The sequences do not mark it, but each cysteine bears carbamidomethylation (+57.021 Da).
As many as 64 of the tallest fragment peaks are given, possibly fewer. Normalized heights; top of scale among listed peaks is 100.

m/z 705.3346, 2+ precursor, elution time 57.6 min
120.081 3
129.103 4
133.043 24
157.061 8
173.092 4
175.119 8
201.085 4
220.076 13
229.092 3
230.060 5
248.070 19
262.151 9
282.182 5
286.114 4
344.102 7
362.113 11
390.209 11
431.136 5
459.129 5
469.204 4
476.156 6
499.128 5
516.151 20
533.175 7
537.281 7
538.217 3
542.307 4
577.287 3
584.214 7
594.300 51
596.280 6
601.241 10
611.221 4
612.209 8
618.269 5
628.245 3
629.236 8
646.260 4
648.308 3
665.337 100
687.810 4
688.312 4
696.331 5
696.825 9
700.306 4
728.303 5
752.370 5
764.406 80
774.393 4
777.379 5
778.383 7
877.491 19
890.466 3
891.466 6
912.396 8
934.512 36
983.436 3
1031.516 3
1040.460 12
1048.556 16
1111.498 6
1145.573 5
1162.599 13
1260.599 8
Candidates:
1) CSNNGLVAGFQSR, secure, 99%
Mods: only the fixed ones
Error: +2.1 ppm
Share of listed intensity explained: 76%
Protein match: Dermatopontin (Dpt, Q9QZZ6)
Organism: Mus musculus
Observed mass: 1408.655 Da
Order taken from the database: C1-S2
Matched peaks:
  665.337 y6
  764.406 y7
  594.300 y5
  934.512 y9
  133.043 a1
  516.151 b5-NH3
  877.491 y8
  248.070 b2
  1048.556 y10
  1162.599 y11
  220.076 a2
  390.209 y3
  362.113 b3
  262.151 y2
  696.825 precursor-NH3++
  629.236 b6-NH3
  175.119 y1
  344.102 b3-H2O
  537.281 y4
  533.175 b5
  476.156 b4
  1145.573 y11-NH3
  230.060 b2-H2O
  459.129 b4-NH3
  728.303 b7-NH3
  618.269 a6
  696.331 precursor-H2O++
  646.260 b6
  286.114 int. NNG
  648.308 y6-NH3
  229.092 int. NN
  120.081 imm(F)

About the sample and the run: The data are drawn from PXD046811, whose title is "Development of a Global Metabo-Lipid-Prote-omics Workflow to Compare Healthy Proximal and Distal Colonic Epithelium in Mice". The biological material was derived from Mus musculus. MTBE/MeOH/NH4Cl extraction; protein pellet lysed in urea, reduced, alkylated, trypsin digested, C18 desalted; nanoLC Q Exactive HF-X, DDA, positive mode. Sample details: genotype: wild type; health: healthy. Digestion enzyme: trypsin. Measured on Q Exactive HF-X (HCD).